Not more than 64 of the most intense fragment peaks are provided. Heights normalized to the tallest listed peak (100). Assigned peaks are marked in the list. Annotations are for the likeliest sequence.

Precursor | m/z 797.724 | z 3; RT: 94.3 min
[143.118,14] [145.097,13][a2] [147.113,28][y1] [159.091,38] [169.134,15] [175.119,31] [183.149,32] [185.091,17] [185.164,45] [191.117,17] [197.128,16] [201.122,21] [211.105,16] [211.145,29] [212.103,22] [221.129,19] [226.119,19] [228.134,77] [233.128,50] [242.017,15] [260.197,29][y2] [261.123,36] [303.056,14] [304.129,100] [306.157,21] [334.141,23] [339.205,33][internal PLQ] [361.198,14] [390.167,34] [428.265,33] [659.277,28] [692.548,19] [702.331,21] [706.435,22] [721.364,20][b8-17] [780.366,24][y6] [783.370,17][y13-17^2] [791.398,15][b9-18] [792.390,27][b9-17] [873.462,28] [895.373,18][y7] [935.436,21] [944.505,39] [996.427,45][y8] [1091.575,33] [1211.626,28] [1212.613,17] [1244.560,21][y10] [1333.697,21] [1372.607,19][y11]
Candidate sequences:
* ATSNGPPLAPLQTFTDEEMMIK (very likely, 90%)
Theoretical neutral mass: 2390.1498 Da
Source protein: Short/branched chain specific acyl-CoA dehydrogenase, mitochondrial (ACADSB, Q5EAD4)
Species: Bos taurus
Observed mass: 2390.150 Da

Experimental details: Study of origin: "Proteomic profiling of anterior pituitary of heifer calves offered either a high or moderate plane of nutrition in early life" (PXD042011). The sample was sourced from Bos taurus. Sample conditions: material: anterior pituitary; time: 21 weeks of age. The proteins were cleaved with trypsin. The peptide ions were fragmented by HCD; the mass spectrometer was Q Exactive HF.